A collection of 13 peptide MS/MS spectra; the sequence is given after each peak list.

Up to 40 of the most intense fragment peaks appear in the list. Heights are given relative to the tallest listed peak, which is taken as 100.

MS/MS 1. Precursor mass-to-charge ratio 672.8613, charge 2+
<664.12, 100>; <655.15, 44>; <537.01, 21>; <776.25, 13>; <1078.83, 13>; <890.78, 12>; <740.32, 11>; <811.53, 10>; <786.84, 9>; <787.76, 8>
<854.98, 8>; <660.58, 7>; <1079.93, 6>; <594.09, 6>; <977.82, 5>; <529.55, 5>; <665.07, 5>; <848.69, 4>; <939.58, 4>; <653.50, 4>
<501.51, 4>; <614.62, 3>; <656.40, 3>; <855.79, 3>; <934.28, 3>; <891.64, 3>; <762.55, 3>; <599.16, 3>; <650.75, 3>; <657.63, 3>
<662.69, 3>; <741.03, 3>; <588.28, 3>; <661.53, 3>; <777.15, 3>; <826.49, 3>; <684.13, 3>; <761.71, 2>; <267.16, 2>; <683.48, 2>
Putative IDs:
- EHTESFLLLQK (prob. 99%)
Theoretical neutral mass: 1343.7085 Da
Backbone bonds with an ion: 6 of 10
From protein: ATP synthase subunit alpha (atpA, C7B2E9)
Organism: Selaginella moellendorffii
Assigned peaks: 501.51: y4, 614.62: y5, 761.71: y6, 848.69: y7, 977.82: y8, 1078.83: y9, 267.16: b2, 826.49: b7-H2O, 939.58: b8-H2O, 664.12: p-H2O 2+, 1079.93: y9 isotope

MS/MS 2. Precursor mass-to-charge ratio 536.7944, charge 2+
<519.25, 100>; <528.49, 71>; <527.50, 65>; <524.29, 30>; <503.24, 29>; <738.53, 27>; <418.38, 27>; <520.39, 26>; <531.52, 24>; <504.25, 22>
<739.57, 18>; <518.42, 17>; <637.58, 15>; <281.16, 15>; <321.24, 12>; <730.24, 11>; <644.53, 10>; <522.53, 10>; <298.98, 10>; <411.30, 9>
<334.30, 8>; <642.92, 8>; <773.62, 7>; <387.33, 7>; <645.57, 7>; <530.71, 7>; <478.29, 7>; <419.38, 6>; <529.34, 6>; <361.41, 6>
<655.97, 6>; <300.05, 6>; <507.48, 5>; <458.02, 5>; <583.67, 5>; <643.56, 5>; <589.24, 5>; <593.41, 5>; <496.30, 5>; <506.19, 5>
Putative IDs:
- EGLEILGWR (prob. 95%)
Theoretical neutral mass: 1071.5713 Da
Backbone bonds with an ion: 5 of 8
Assigned peaks: 361.41: y2, 418.38: y3, 531.52: y4, 644.53: y5, 773.62: y6, 387.33: y6 2+, 411.30: b4-H2O, 524.29: b5-H2O, 637.58: b6-H2O, 527.50: p-H2O 2+, 419.38: y3 isotope

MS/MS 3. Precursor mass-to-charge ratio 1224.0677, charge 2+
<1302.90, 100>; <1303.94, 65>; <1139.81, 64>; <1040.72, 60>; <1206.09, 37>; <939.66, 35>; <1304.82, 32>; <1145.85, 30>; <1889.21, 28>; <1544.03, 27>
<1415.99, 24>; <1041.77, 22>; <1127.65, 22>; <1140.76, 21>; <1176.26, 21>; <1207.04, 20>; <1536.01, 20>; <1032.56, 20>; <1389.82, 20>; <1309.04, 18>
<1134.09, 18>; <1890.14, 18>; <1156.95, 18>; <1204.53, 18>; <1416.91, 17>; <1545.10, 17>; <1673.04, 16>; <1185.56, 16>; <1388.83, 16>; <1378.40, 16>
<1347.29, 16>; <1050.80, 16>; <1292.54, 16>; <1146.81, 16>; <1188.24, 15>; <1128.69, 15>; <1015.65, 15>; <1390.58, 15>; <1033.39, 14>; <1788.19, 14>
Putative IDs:
- QAEMVTDEGAIYVTSNAGYNWK (prob. 90%)
Theoretical neutral mass: 2446.1111 Da
Backbone bonds with an ion: 9 of 21
Assigned peaks: 939.66: y8, 1040.72: y9, 1139.81: y10, 1302.90: y11, 1415.99: y12, 1544.03: y14, 1673.04: y15, 1788.19: y16, 1889.21: y17, 1032.56: b10, 1145.85: b11, 1015.65: b10-NH3, 1389.82: b13-H2O, 1033.39: b10 isotope, 1041.77: y9 isotope, 1140.76: y10 isotope, 1146.81: b11 isotope, 1303.94: y11 isotope, 1416.91: y12 isotope, 1545.10: y14 isotope, 1890.14: y17 isotope

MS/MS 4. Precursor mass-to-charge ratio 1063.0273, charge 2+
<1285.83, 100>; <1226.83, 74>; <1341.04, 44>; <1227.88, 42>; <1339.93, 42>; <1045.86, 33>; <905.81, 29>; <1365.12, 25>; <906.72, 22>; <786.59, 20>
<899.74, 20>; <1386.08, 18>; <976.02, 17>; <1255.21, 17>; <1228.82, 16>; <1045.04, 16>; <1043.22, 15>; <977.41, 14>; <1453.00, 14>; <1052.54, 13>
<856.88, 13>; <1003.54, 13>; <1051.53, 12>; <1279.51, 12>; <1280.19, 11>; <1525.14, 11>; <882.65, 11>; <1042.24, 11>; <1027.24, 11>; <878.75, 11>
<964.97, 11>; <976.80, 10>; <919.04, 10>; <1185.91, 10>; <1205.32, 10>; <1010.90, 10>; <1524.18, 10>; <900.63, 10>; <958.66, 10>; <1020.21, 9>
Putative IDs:
- SGVNEDALIDQNEYVALFK (prob. 90%)
Theoretical neutral mass: 2124.0375 Da
Backbone bonds with an ion: 3 of 18
From protein: EF-hand domain-containing protein (SELMODRAFT_271381, D8S7Z2)
Organism: Selaginella moellendorffii
Assigned peaks: 1226.83: y10, 1339.93: y11, 1453.00: y12, 786.59: b8, 899.74: b9, 882.65: b9-NH3, 900.63: b9 isotope, 1227.88: y10 isotope, 1341.04: y11 isotope

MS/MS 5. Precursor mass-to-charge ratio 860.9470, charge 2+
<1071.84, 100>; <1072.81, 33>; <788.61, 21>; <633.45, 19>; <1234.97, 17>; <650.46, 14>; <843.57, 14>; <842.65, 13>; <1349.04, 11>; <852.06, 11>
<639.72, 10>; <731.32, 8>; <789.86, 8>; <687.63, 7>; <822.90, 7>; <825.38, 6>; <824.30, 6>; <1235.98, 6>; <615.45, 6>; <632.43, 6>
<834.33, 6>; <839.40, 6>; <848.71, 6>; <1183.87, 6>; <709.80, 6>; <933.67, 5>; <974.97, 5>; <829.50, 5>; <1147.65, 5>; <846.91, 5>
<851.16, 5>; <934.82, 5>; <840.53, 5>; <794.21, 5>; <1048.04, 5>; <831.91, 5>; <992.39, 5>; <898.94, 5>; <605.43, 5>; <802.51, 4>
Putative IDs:
- GSDLNYPSVTLTNLAR (prob. 99%)
Theoretical neutral mass: 1719.8792 Da
Backbone bonds with an ion: 6 of 15
Assigned peaks: 687.63: y6, 788.61: y7, 1071.84: y10, 1234.97: y11, 1349.04: y12, 650.46: b6, 933.67: b9, 1147.65: b11, 632.43: b6-H2O, 633.45: b6-NH3, 852.06: p-H2O 2+, 1072.81: y10 isotope, 1235.98: y11 isotope

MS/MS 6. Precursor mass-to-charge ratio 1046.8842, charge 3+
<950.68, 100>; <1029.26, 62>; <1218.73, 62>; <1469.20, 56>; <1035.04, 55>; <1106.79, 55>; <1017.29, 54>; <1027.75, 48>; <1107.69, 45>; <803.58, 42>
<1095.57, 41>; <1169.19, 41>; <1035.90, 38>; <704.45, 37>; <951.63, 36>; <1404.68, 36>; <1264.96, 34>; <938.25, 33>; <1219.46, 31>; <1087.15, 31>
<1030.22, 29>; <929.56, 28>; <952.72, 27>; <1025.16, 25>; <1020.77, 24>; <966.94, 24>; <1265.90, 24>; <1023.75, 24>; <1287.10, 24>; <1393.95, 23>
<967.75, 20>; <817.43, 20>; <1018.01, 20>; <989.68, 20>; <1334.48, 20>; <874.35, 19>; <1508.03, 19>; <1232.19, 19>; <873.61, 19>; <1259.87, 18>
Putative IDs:
- DPLKLPWGELGVDLVIEGTGVFVDQEGAGK (prob. 90%)
Theoretical neutral mass: 3137.6285 Da
Backbone bonds with an ion: 10 of 29
Assigned peaks: 704.45: y7, 803.58: y8, 950.68: y9, 1106.79: y11, 1264.96: y13, 1393.95: y14, 1287.10: y25 2+, 817.43: b15 2+, 873.61: b16 2+, 938.25: b17 2+, 966.94: b18 2+, 1017.29: b19 2+, 1095.57: b21 2+, 1404.68: b26 2+, 1334.48: y26-H2O 2+, 951.63: y9 isotope, 1107.69: y11 isotope, 1265.90: y13 isotope

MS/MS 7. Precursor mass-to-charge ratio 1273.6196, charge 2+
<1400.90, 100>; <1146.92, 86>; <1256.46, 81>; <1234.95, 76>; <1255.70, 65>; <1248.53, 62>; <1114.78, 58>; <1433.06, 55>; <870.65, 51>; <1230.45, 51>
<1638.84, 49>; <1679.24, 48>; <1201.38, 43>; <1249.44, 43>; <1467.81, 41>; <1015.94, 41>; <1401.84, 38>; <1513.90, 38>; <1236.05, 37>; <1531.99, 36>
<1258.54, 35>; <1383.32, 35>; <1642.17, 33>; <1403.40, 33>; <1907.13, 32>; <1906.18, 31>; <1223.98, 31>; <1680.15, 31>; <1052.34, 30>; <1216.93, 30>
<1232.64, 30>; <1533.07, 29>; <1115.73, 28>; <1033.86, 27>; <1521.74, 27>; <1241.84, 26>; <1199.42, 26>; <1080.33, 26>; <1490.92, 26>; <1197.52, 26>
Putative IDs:
- FLALDPAAAYITGQVFNIDGGM(ox)VM(ox) (prob. 90%)
Theoretical neutral mass: 2545.2233 Da
Backbone bonds with an ion: 7 of 23
Assigned peaks: 1114.78: y10, 1400.90: y13, 1513.90: y14, 870.65: b9, 1033.86: b10, 1146.92: b11, 1433.06: b14, 1531.99: b15, 1679.24: b16, 1906.18: b18, 1115.73: y10 isotope, 1401.84: y13 isotope, 1533.07: b15 isotope, 1680.15: b16 isotope, 1907.13: b18 isotope

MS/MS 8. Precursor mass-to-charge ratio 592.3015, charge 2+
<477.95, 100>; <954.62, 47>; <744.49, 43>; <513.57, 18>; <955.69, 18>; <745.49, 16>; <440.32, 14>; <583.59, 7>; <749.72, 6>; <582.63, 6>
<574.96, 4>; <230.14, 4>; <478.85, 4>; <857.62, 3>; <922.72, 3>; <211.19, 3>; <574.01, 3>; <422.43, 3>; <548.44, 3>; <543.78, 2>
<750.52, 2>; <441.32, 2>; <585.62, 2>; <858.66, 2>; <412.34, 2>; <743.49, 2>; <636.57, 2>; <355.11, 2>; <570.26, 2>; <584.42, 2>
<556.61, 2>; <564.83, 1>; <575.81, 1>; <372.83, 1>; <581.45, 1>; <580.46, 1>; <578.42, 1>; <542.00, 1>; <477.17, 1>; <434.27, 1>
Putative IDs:
- TGAPLPVNGDDK (prob. 99%)
Theoretical neutral mass: 1182.5881 Da
Backbone bonds with an ion: 6 of 11
Assigned peaks: 548.44: y5, 744.49: y7, 857.62: y8, 954.62: y9, 477.95: y9 2+, 513.57: y10 2+, 230.14: b3, 440.32: b5, 922.72: b10, 422.43: b5-H2O, 583.59: p-H2O 2+, 441.32: b5 isotope, 745.49: y7 isotope, 858.66: y8 isotope, 955.69: y9 isotope

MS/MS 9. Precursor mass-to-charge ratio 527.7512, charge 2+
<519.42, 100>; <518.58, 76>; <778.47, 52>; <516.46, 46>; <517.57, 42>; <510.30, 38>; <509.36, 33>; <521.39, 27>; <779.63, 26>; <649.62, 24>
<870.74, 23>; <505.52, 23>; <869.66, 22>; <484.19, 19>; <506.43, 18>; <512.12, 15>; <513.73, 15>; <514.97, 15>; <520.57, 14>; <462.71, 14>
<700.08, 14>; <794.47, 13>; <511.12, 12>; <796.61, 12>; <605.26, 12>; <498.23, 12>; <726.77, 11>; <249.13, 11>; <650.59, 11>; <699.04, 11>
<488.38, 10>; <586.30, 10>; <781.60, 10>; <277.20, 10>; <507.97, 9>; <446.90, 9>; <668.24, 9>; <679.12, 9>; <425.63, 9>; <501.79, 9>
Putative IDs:
- FEEGAAQFR (prob. 95%)
Theoretical neutral mass: 1053.4880 Da
Backbone bonds with an ion: 3 of 8
Assigned peaks: 521.39: y4, 778.47: y7, 277.20: b2, 605.26: b6, 249.13: a2, 518.58: p-H2O 2+, 779.63: y7 isotope

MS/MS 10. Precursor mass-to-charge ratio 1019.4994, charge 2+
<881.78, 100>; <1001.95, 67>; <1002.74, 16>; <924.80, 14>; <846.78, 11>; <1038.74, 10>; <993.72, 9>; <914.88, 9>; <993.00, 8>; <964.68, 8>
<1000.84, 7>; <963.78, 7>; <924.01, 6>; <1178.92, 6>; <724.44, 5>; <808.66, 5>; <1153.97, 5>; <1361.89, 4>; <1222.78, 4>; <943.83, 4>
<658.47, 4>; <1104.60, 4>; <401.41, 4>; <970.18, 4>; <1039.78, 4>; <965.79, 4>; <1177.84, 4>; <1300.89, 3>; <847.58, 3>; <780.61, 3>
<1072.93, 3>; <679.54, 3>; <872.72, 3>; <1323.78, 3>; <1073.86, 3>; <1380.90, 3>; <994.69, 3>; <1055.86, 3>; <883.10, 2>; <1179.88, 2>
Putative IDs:
- LYPGGSYFDPLGLAADPER (prob. 90%)
Theoretical neutral mass: 2036.9844 Da
Backbone bonds with an ion: 5 of 18
Assigned peaks: 401.41: y3, 658.47: y6, 1038.74: y10, 1300.89: y12, 881.78: y17 2+, 1380.90: b13, 1039.78: y10 isotope

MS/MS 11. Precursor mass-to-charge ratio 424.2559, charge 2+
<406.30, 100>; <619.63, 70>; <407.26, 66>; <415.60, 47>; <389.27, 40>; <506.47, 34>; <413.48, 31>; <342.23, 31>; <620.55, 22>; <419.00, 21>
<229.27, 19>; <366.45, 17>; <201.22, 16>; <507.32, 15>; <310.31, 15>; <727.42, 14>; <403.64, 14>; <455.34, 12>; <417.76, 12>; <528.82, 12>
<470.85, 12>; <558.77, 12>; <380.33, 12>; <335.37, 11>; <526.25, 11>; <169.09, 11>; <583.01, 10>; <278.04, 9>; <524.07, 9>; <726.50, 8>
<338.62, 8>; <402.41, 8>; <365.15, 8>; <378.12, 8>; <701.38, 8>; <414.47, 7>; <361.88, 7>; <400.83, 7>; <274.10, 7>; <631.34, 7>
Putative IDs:
- DILLAFR (prob. 95%)
Theoretical neutral mass: 846.4963 Da
Backbone bonds with an ion: 4 of 6
Assigned peaks: 506.47: y4, 619.63: y5, 310.31: y5 2+, 229.27: b2, 342.23: b3, 455.34: b4, 526.25: b5, 201.22: a2, 415.60: p-H2O 2+, 507.32: y4 isotope, 620.55: y5 isotope

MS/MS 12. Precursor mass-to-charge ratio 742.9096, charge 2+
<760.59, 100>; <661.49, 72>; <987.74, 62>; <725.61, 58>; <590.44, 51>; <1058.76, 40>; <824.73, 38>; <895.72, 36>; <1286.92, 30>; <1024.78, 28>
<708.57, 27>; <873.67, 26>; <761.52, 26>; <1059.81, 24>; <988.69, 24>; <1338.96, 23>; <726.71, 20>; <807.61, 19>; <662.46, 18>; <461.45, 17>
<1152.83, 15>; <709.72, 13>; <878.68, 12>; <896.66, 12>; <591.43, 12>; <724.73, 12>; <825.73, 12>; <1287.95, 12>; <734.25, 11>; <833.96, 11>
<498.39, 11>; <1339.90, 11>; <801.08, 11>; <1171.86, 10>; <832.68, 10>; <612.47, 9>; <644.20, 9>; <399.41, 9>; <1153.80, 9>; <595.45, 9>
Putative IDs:
- VVDLANIVAEQWK (prob. 99%)
Theoretical neutral mass: 1483.8035 Da
Backbone bonds with an ion: 11 of 12
Assigned peaks: 461.45: y3, 590.44: y4, 661.49: y5, 760.59: y6, 873.67: y7, 987.74: y8, 1058.76: y9, 1171.86: y10, 1286.92: y11, 644.20: y11 2+, 498.39: b5, 612.47: b6, 725.61: b7, 824.73: b8, 895.72: b9, 1024.78: b10, 1152.83: b11, 1338.96: b12, 595.45: b6-NH3, 708.57: b7-NH3, 807.61: b8-NH3, 878.68: b9-NH3, 399.41: a4, 734.25: p-H2O 2+, 591.43: y4 isotope, 662.46: y5 isotope, 709.72: b7-NH3 isotope, 726.71: b7 isotope, 761.52: y6 isotope, 825.73: b8 isotope, 896.66: b9 isotope, 988.69: y8 isotope, 1059.81: y9 isotope, 1287.95: y11 isotope, 1339.90: b12 isotope

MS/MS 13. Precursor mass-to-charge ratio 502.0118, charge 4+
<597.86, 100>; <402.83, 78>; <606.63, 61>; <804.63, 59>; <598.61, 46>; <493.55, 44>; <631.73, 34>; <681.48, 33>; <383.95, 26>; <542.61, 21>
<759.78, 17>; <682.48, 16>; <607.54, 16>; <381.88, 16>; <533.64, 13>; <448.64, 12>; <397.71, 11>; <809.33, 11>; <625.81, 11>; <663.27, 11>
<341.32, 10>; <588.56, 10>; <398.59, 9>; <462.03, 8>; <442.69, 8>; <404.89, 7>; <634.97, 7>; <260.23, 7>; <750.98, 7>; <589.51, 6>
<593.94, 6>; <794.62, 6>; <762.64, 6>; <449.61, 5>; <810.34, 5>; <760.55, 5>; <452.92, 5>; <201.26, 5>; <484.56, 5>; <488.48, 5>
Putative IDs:
- ILHSDDIQEHTLDVEIK (prob. 99%)
Theoretical neutral mass: 2004.0164 Da
Backbone bonds with an ion: 7 of 16
From protein: Metallo-beta-lactamase domain-containing protein (SELMODRAFT_140607, D8QRZ4)
Organism: Selaginella moellendorffii
Assigned peaks: 260.23: y2, 488.48: y4, 542.61: y9 2+, 606.63: y10 2+, 631.73: y16 3+, 681.48: b6, 341.32: b6 2+, 397.71: b7 2+, 462.03: b8 2+, 759.78: b13 2+, 809.33: b14 2+, 452.92: b8-H2O 2+, 663.27: b6-H2O or y11 2+, 682.48: b6 isotope

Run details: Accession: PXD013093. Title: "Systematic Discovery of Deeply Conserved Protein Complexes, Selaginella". Source organism: Selaginella moellendorffii. Digestion protease: trypsin. Acquisition was done on Orbitrap Fusion Lumos. The fragment scans are low resolution (about ±0.5 m/z).